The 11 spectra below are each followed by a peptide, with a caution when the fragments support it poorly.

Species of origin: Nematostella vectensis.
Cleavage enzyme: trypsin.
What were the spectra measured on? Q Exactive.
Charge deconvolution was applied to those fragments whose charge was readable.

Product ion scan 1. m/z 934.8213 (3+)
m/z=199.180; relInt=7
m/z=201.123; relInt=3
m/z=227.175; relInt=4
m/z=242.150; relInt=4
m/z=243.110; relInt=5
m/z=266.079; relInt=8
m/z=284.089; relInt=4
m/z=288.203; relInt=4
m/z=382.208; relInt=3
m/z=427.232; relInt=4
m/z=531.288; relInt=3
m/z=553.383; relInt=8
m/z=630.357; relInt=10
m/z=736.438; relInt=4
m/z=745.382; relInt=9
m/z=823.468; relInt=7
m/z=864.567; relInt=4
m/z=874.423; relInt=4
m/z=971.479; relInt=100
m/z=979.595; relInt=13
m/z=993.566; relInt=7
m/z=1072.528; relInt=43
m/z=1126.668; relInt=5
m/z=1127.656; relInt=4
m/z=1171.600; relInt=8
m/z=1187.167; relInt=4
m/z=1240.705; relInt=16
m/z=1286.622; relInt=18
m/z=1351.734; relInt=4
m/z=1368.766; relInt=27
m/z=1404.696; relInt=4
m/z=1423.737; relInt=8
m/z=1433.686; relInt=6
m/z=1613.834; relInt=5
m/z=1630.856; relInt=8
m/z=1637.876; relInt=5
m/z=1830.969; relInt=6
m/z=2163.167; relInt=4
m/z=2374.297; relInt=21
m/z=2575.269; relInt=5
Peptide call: LLGLRPLTDFNQFDVTPEDVNELR picked at isotope +1, 99%
Modified residues: none; Elemental formula: C125H197N33O40; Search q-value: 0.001; Taxon: Nematostella vectensis; Order taken from the database: G3-R5, P6-T8, N21-E22, L23-R24
Peaks accounted for:
  971.479 y8+
  1072.528 y9+
  1368.766 b12+
  1286.622 y11+
  1240.705 b11+
  979.595 b9+
  630.357 y5+
  745.382 y6+
  553.383 b5+
  1630.856 b14+
  1171.600 y10+
  199.180 a2+
  1830.969 b16+
  1433.686 y12+
  1126.668 b10+
  1613.834 b14-NH3+
  243.110 int NQ
  2575.269 y22+
  288.203 y2+
  864.567 b8+
  874.423 y7+
  1351.734 b12-NH3+
  227.175 b2+
  531.288 y4+
  201.123 int VT

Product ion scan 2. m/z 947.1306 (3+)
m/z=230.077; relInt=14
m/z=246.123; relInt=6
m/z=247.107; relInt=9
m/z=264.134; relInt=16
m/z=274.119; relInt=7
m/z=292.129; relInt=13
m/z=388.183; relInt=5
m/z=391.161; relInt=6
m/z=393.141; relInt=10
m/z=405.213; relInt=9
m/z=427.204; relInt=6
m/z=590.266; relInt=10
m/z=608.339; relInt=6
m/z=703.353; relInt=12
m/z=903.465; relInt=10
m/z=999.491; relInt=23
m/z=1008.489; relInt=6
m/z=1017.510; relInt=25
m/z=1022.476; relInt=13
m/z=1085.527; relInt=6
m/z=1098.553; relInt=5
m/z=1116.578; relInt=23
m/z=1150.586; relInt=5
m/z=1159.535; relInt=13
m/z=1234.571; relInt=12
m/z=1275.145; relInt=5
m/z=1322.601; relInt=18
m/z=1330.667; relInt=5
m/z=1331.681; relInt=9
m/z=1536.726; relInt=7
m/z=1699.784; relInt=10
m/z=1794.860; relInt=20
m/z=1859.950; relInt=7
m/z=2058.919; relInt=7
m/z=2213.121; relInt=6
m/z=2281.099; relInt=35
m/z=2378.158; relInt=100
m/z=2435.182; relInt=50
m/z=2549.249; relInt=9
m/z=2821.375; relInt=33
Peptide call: QYIGPPSVNAIYTIYHSC[Carbamidomethyl]INELMR, 90%
Modified residues: carbamidomethylation on C18; Elemental formula: C127H195N33O37S2; Mass error: -4.7 ppm; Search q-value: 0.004; Taxon: Nematostella vectensis; Order taken from the database: Q1-Y2, P6-V8, N9-I11, T13-I14, S17-R24
Peaks accounted for:
  2378.158 y20+
  2435.182 y21+
  2281.099 y19+
  999.491 y16++
  1794.860 y14-H2O+
  1322.601 y10+
  264.134 a2+
  292.129 b2+
  1022.476 y8+
  1159.535 y9+
  1699.784 y13+
  405.213 b3+
  1536.726 y12+
  274.119 b2-H2O+
  388.183 b3-NH3+
Further peaks fit a co-eluting peptide: DNYFSPKEPGVFQDVVNSLLYHDR (3+), giving b2+ 230.077, b3+ 393.141, y3+ 427.204, y4+ 590.266, y5+ 703.353, y7+ 903.465, y8+ 1017.510, y9+ 1116.578, b11+ 1234.571, y11+ 1330.667, y19+ 2213.121

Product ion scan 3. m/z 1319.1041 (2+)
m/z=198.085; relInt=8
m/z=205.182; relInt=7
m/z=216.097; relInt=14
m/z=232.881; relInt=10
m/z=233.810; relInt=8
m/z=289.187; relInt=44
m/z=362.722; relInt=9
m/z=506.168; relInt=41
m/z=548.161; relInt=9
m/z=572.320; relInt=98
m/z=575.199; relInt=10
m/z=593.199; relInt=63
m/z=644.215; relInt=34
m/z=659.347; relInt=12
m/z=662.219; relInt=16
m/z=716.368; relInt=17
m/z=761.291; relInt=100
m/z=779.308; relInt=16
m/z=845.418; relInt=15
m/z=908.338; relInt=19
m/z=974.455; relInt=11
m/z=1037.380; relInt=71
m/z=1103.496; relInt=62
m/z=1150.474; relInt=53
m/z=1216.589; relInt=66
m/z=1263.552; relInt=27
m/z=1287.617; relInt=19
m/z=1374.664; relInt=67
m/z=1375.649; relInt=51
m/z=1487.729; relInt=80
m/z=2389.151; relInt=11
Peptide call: C[Carbamidomethyl]FSQ[Ammonia-loss]SSVEEIISALEEEGSPWAAK, 70% or another sequence or form, 30%
Peaks accounted for:
  761.291 b7-H2O+
  572.320 y5+
  1487.729 y14+
  1037.380 b9+
  1374.664 y13+
  1216.589 y11+
  593.199 b5+
  1103.496 y10+
  1150.474 b10+
  289.187 y3+
  506.168 b4+
  1263.552 b11+
  1287.617 y12+
  908.338 b8+
  716.368 y7+
  779.308 b7+
  662.219 b6-H2O+
  845.418 y8+
  659.347 y6+
  974.455 y9+
  575.199 b5-H2O+

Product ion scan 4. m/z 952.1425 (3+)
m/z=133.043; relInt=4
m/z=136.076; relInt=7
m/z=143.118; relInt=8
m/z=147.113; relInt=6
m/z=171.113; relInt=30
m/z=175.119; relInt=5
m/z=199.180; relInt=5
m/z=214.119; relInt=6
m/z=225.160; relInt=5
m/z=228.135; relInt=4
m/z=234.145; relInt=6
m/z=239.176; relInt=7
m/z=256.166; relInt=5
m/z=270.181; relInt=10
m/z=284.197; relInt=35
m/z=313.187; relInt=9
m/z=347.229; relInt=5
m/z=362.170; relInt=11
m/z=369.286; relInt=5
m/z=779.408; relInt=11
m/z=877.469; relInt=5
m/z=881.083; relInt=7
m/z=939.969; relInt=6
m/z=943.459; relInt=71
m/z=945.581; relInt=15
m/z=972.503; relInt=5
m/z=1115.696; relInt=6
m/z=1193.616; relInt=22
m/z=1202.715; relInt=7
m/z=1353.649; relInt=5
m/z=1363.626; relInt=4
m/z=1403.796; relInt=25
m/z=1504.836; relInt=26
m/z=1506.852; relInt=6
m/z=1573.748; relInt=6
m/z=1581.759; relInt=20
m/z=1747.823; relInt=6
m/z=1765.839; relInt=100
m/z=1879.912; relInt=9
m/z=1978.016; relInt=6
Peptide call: AVVFDMGGVVIPSPEATFNKFEDQQK picked at isotope +1, 90%
Modified residues: none; Elemental formula: C129H197N31O40S; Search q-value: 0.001; Taxon: Nematostella vectensis; Order taken from the database: A1-V2, F4-V10, P12-S13, P14-Q25
Peaks accounted for:
  1765.839 y15+
  171.113 b2+
  1581.759 y13+
  362.170 int VFD
  270.181 b3+
  313.187 int GGVV
  143.118 a2+
  214.119 int GGV
  939.969 y16++
  1747.823 y15-H2O+
  147.113 y1+
  256.166 int GVV

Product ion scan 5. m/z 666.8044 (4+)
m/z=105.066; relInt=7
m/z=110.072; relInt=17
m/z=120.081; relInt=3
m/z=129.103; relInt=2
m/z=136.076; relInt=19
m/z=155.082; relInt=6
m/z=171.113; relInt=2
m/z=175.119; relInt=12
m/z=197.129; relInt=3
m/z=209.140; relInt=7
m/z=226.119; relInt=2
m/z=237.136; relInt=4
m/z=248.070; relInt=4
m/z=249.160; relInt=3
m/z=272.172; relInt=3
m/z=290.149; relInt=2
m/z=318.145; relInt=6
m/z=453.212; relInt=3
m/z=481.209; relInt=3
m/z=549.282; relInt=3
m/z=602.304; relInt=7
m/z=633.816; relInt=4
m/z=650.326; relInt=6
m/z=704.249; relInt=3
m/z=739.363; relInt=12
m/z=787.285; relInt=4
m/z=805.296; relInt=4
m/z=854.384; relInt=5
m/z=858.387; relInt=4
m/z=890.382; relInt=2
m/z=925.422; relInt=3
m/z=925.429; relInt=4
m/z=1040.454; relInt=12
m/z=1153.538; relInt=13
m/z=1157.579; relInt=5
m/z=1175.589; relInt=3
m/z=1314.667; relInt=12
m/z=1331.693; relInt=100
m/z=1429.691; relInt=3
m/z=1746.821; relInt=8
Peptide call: SC[Carbamidomethyl]M[Oxidation]ATHTLPGYYLLDADHGSWPR, 70% or another sequence or form, 30%
Peaks accounted for:
  136.076 imm Y
  110.072 imm H
  1153.538 y10+
  1040.454 y9+
  175.119 y1+
  739.363 y6+
  1746.821 y15+
  602.304 y5+
  318.145 int PGY
  155.082 int PG
  854.384 y7+
  787.285 b7-H2O+
  633.816 y11++
  925.429 y8+
  805.296 b7+
  248.070 b2+
  1429.691 y12+
  272.172 y2+
  481.209 int PGYY
  704.249 b6+

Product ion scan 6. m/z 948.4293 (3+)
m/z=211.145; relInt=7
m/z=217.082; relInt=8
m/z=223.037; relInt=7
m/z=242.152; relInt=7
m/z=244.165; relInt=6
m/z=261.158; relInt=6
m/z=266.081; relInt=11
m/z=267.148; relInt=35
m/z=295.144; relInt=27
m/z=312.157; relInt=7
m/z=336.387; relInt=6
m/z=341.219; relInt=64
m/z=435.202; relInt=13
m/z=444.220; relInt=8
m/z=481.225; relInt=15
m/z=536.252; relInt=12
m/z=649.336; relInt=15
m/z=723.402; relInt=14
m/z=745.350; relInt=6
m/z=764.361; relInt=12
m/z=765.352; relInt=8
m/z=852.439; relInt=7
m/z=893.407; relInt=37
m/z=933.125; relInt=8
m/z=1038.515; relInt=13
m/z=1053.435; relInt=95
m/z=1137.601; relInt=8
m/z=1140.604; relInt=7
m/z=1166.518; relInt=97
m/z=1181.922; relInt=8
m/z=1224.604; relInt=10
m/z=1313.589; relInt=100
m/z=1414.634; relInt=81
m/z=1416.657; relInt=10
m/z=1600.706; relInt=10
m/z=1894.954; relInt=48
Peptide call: STYPAGDTRFFWTFLC[Carbamidomethyl]EDLTMER, 90%
Modified residues: carbamidomethylation on C16; Elemental formula: C128H183N31O39S2; Mass error: -2.5 ppm; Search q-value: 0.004; Taxon: Nematostella vectensis; Order taken from the database: S1-F11, M21-R23
Peaks accounted for:
  1313.589 y10+
  1166.518 y9+
  1053.435 y8+
  1414.634 y11+
  893.407 y7+
  267.148 int FF-CO
  295.144 int FF
  649.336 y5+
  481.225 int FFW
  435.202 y3+
  536.252 y4+
  764.361 y6+
  1600.706 y12+
  217.082 int DT
  261.158 int FL

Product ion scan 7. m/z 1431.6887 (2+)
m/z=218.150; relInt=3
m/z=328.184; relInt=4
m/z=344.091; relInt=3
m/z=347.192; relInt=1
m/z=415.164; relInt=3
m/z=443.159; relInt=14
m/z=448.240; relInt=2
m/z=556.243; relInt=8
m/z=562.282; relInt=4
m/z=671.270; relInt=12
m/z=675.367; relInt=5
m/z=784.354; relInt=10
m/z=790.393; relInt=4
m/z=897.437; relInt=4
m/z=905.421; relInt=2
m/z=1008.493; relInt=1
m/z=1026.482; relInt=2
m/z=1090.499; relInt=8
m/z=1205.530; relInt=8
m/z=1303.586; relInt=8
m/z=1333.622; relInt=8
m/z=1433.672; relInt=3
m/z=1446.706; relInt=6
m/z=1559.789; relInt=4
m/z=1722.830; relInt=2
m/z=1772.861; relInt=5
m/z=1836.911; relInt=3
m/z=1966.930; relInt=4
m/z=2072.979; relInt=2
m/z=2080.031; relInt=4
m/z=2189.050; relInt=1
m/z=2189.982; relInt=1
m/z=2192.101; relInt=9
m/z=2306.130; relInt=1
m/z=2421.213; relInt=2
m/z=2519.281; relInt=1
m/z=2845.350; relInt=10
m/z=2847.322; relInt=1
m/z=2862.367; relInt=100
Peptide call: C[Pyro-carbamidomethyl]AEVLDILENYLLKDGQDDINTEAK, 70% or another sequence or form, 30%
Peaks accounted for:
  2862.367 parent+
  443.159 b4+
  671.270 b6+
  784.354 b7+
  2192.101 y19+
  1090.499 y10+
  1303.586 b11+
  1333.622 y12+
  556.243 b5+
  1205.530 y11+
  1446.706 y13+
  1772.861 b15+
  675.367 y6+
  897.437 b8+
  1559.789 y14+
  790.393 y7+
  562.282 y5+
  328.184 int VLD
  415.164 a4+
  1836.911 y16+
  344.091 b3+
  218.150 y2+
  448.240 y4+
  2072.979 b18+
  905.421 y8+
  1026.482 b9+
  347.192 y3+
  2519.281 y22+

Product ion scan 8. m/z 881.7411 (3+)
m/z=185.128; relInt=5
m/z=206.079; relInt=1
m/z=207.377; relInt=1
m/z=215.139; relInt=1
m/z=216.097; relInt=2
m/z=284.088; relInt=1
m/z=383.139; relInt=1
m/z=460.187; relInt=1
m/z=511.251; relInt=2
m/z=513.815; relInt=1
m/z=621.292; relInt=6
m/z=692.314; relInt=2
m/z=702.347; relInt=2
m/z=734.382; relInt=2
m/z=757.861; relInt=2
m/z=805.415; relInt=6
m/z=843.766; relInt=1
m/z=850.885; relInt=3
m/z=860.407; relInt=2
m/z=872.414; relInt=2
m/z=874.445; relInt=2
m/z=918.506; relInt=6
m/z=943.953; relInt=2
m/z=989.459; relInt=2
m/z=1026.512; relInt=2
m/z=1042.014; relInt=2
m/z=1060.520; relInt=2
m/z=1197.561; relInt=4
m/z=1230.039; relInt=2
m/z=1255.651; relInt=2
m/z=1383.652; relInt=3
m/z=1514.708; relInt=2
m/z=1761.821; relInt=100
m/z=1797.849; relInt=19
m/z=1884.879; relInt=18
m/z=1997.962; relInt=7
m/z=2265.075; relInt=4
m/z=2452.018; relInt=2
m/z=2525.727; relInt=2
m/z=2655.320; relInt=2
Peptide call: AIADDC[Carbamidomethyl]LSPAFVAN[Deamidated]HADTAPNSTQR, 85% or another sequence or form, 15%
Modified residues: carbamidomethylation on C6 and deamidation on N14; Elemental formula: C110H171N33O41S; Mass error: -0.6 ppm; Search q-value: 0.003; Taxon: Nematostella vectensis; Order taken from the database: A1-I2, A3-C6, P9-V12, A13-N14, T18-A19, P20-R25
Peaks accounted for:
  1797.849 y17+
  1884.879 y18+
  1997.962 y19+
  185.128 b2+
  1197.561 y11+
  989.459 y9+
  1230.039 y23++
  702.347 y6+
  692.314 y13++
  874.445 y8+
  1060.520 y10+

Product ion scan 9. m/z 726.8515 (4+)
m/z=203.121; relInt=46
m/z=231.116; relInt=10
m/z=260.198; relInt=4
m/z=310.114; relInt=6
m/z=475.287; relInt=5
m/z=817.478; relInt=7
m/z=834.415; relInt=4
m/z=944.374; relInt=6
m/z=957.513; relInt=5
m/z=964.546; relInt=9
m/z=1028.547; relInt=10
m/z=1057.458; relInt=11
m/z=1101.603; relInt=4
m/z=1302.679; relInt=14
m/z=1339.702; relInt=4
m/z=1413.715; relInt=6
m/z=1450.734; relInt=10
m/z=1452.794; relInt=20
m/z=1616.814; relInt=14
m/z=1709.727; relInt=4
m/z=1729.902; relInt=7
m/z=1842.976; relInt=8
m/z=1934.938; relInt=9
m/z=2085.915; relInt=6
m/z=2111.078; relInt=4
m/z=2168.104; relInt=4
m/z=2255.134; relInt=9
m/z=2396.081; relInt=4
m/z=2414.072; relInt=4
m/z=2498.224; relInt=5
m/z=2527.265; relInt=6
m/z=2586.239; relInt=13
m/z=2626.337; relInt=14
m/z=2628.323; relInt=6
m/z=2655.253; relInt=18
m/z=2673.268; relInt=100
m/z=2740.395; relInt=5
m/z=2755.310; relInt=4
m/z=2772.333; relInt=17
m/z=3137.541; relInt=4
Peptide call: MVSSDESGHMIIWQSGGHFTQLSQIK picked at isotope +1, 99%
Modified residues: none; Elemental formula: C126H195N35O40S2; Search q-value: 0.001; Taxon: Nematostella vectensis; Order taken from the database: S4-E6, H9-M10, W13-Q14, S15-G17, T20-L22, S23-Q24, I25-K26
Peaks accounted for:
  2673.268 y24+
  203.121 a2+
  2655.253 y24-H2O+
  2772.333 y25+
  1616.814 y14+
  1302.679 y12+
  2586.239 y23+
  231.116 b2+
  2255.134 y20+
  964.546 y8+
  1842.976 y16+
  1729.902 y15+
  817.478 y7+
  1413.715 y13-NH3+
  475.287 y4+
  1101.603 y9+
  2755.310 y25-NH3+
  260.198 y2+
  2168.104 y19+
  2111.078 y18+

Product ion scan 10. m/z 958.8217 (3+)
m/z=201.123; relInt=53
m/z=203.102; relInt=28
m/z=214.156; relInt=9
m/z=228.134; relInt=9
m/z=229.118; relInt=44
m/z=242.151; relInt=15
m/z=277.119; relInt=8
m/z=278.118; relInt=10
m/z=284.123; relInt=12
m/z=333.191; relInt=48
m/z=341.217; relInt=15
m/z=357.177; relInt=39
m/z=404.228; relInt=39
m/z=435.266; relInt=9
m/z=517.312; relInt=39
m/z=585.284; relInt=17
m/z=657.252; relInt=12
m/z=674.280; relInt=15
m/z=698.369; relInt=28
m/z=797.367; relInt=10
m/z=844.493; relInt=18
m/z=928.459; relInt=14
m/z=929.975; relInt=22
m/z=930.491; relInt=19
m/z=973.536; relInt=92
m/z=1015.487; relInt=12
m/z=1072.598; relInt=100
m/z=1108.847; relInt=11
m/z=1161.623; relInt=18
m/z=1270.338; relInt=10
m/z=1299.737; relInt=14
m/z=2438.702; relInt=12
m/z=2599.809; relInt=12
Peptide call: DILDQLTESPGEFENLVEDLVLAWK picked at isotope +1, 99%
Modified residues: none; Elemental formula: C130H201N29O44; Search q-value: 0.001; Taxon: Nematostella vectensis; Order taken from the database: D1-I2, L3-Q5, T7-E8, P10-E14, N15-L16, D19-V21, W24-K25
Peaks accounted for:
  1072.598 y9+
  973.536 y8+
  201.123 a2+
  333.191 y2+
  229.118 b2+
  357.177 int LDQ
  517.312 y4+
  404.228 y3+
  698.369 b6+
  929.975 y16++
  844.493 y7+
  585.284 b5+
  242.151 int QL
  674.280 int PGEFEN
  928.459 b8+
  1299.737 y11+
  1015.487 b9+
  284.123 int PGE
  214.156 int QL-CO
  228.134 int NL
  277.119 int EF

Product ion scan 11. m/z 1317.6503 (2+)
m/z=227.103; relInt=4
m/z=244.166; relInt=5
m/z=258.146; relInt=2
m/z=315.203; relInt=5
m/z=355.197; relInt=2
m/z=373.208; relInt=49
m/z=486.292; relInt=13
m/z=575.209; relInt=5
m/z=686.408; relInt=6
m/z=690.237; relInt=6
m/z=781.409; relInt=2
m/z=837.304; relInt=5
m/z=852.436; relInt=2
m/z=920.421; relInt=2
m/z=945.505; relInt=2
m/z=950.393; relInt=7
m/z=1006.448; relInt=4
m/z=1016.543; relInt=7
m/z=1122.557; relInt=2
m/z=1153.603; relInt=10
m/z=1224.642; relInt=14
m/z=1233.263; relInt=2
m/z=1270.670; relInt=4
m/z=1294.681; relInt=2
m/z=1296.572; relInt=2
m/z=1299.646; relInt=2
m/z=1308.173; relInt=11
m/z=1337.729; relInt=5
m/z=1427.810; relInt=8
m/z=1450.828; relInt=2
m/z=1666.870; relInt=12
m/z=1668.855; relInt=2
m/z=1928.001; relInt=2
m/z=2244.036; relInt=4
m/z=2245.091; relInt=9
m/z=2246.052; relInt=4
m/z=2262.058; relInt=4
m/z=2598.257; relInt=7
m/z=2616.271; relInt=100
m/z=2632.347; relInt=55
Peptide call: QYGNEDFLSELIAHAC[Carbamidomethyl]VSILPEK picked at isotope +1, 90%
Modified residues: carbamidomethylation on C16; Elemental formula: C117H181N29O38S; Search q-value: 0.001; Taxon: Nematostella vectensis; Order taken from the database: Q1-L8, S9-L11, C16-V17, S18-I19, P21-K23
Peaks accounted for:
  373.208 y3+
  1224.642 y11+
  486.292 y4+
  1666.870 y15+
  1153.603 y10+
  1016.543 y9+
  950.393 b8-NH3+
  690.237 b6-NH3+
  686.408 y6+
  575.209 b5-NH3+
  837.304 b7-NH3+
  1337.729 y12+
  227.103 int PE
  355.197 y3-H2O+
  1296.572 b11+
  945.505 y8+
  258.146 y2-H2O+